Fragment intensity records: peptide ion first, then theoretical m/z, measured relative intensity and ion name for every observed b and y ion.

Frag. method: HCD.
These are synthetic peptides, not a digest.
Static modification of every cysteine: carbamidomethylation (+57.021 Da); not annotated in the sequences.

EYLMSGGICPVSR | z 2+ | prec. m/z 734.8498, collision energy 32
175.119/4 "y(1)"
262.151/7 "y(2)"
293.113/56 "b(2)"
406.197/22 "b(3)"
458.272/25 "y(4)"
466.735/1 "y(9)(2+)"
532.255/1 "y(10)(2+)"
537.238/1 "b(4)"
618.303/27 "y(5)"
731.387/7 "y(6)"
738.313/1 "b(7)"
788.408/18 "y(7)"
845.430/52 "y(8)"
932.462/100 "y(9)"
1063.502/58 "y(10)"
1176.586/18 "y(11)"

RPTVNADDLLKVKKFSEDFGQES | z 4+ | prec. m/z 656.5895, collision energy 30
106.050/48 "y(1)"
235.092/8 "y(2)"
284.664/3 "b(5)(2+)"
320.182/3 "b(6)(2+)"
435.209/5 "b(8)(2+)"
454.277/7 "b(4)"
491.751/5 "b(9)(2+)"
548.293/3 "b(10)(2+)"
568.320/10 "b(5)"
605.016/2 "b(16)(3+)"
612.341/2 "b(11)(2+)"
639.357/5 "b(6)"
661.875/12 "b(12)(2+)"
686.372/23 "b(18)(3+)"
725.922/7 "b(13)(2+)"
735.395/38 "b(19)(3+)"
754.402/67 "b(20)(3+)"
789.970/4 "b(14)(2+)"
797.089/100 "b(21)(3+)"
840.103/34 "b(22)(3+)"
863.504/2 "b(15)(2+)"
869.411/23 "b(8)"
971.541/3 "b(17)(2+)"
982.495/16 "b(9)"
1029.055/5 "b(18)(2+)"
1095.579/16 "b(10)"
1102.589/2 "b(19)(2+)"
1131.100/2 "b(20)(2+)"
1223.674/2 "b(11)"

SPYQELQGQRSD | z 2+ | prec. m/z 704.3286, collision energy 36
185.092/62 "b(2)"
221.077/3 "y(2)"
348.155/27 "b(3)"
377.178/16 "y(3)"
476.214/16 "b(4)"
505.237/12 "y(4)"
562.258/79 "y(5)"
605.257/16 "b(5)"
612.286/2 "y(10)(2+)"
660.813/6 "y(11)(2+)"
690.317/66 "y(6)"
718.341/4 "b(6)"
803.401/87 "y(7)"
932.443/100 "y(8)"
1060.502/76 "y(9)"
1223.565/66 "y(10)"
1320.618/2 "y(11)"

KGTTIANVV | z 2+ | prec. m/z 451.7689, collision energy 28
118.086/40 "y(1)"
186.124/4 "b(2)"
217.155/12 "y(2)"
286.674/7 "b(6)(2+)"
287.171/3 "b(3)"
343.695/4 "b(7)(2+)"
388.219/4 "b(4)"
393.229/3 "b(8)(2+)"
501.303/27 "b(5)"
572.340/26 "b(6)"
686.383/100 "b(7)"
785.452/37 "b(8)"

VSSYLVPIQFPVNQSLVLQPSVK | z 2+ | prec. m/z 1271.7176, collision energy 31
147.113/3 "y(1)"
187.108/7 "b(2)"
246.181/5 "y(2)"
274.140/5 "b(3)"
333.213/5 "y(3)"
430.266/100 "y(4)"
437.203/16 "b(4)"
550.287/93 "b(5)"
558.325/15 "y(5)"
649.356/23 "b(6)"
671.409/25 "y(6)"
704.912/8 "y(13)(2+)"
746.408/2 "b(7)"
770.477/13 "y(7)"
778.446/7 "y(14)(2+)"
842.475/2 "y(15)(2+)"
859.492/1 "b(8)"
883.561/6 "y(8)"
947.543/14 "y(17)(2+)"
970.593/12 "y(9)"
987.551/2 "b(9)"
997.078/3 "y(18)(2+)"
1098.652/7 "y(10)"
1134.619/3 "b(10)"
1212.695/9 "y(11)"
1311.763/2 "y(12)"
1408.816/50 "y(13)"
1555.884/18 "y(14)"
1683.943/5 "y(15)"
1894.080/51 "y(17)"

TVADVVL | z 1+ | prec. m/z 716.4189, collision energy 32
201.123/62 "b(2)"
231.170/13 "y(2)"
272.160/10 "b(3)"
387.187/100 "b(4)"
486.256/44 "b(5)"
585.324/7 "b(6)"

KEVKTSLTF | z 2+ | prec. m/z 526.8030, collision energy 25
166.086/62 "y(1)"
258.145/8 "b(2)"
267.134/100 "y(2)"
357.213/35 "b(3)"
380.218/3 "y(3)"
393.740/6 "b(7)(2+)"
444.263/86 "b(8)(2+)"
467.250/3 "y(4)"
485.308/14 "b(4)"
568.298/6 "y(5)"
586.356/10 "b(5)"
673.388/7 "b(6)"
696.393/21 "y(6)"
786.472/70 "b(7)"
795.461/57 "y(7)"
887.520/38 "b(8)"
924.504/88 "y(8)"

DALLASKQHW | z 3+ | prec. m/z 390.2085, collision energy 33
187.071/58 "b(2)"
205.097/45 "y(1)"
299.658/8 "y(4)(2+)"
300.155/17 "b(3)"
342.156/100 "y(2)"
343.174/45 "y(5)(2+)"
350.205/2 "b(7)(2+)"
378.693/86 "y(6)(2+)"
413.239/3 "b(4)"
435.235/86 "y(7)(2+)"
470.215/20 "y(3)"
482.764/3 "b(9)(2+)"
491.777/18 "y(8)(2+)"
527.296/3 "y(9)(2+)"
571.309/4 "b(6)"
598.310/18 "y(4)"
685.342/59 "y(5)"
756.379/90 "y(6)"
869.463/17 "y(7)"

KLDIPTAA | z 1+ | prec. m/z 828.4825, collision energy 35
161.092/4 "y(2)"
242.186/11 "b(2)"
262.140/12 "y(3)"
357.213/71 "b(3)"
359.193/100 "y(4)"
470.297/84 "b(4)"
472.277/12 "y(5)"
567.350/4 "b(5)"
668.398/3 "b(6)"
739.435/8 "b(7)"

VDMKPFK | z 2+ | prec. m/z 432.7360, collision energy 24
147.113/16 "y(1)"
215.103/53 "b(2)"
294.181/4 "y(2)"
325.688/60 "y(5)(2+)"
346.143/4 "b(3)"
383.202/49 "y(6)(2+)"
391.234/64 "y(3)"
474.238/2 "b(4)"
519.329/18 "y(4)"
650.369/80 "y(5)"
718.359/11 "b(6)"
765.396/100 "y(6)"

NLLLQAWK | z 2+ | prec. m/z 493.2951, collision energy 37
147.113/48 "y(1)"
228.134/73 "b(2)"
333.192/100 "y(2)"
341.218/35 "b(3)"
404.229/80 "y(3)"
532.288/42 "y(4)"
645.372/95 "y(5)"
758.456/80 "y(6)"
871.540/4 "y(7)"

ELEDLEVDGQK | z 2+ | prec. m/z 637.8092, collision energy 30
147.113/12 "y(1)"
243.134/44 "b(2)"
275.171/4 "y(2)"
332.193/47 "y(3)"
372.177/6 "b(3)"
447.220/60 "y(4)"
487.203/11 "b(4)"
516.746/1 "y(9)(2+)"
546.288/68 "y(5)"
600.288/3 "b(5)"
675.331/100 "y(6)"
729.330/2 "b(6)"
788.415/50 "y(7)"
903.442/82 "y(8)"
1032.484/78 "y(9)"
1145.568/1 "y(10)"

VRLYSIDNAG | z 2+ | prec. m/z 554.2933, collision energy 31
147.076/27 "y(2)"
256.177/12 "b(2)"
261.119/14 "y(3)"
310.182/5 "b(5)(2+)"
369.261/9 "b(3)"
424.237/16 "b(7)(2+)"
481.259/22 "b(8)(2+)"
516.777/59 "b(9)(2+)"
532.324/45 "b(4)"
619.356/57 "b(5)"
732.440/67 "b(6)"
847.467/100 "b(7)"
961.510/93 "b(8)"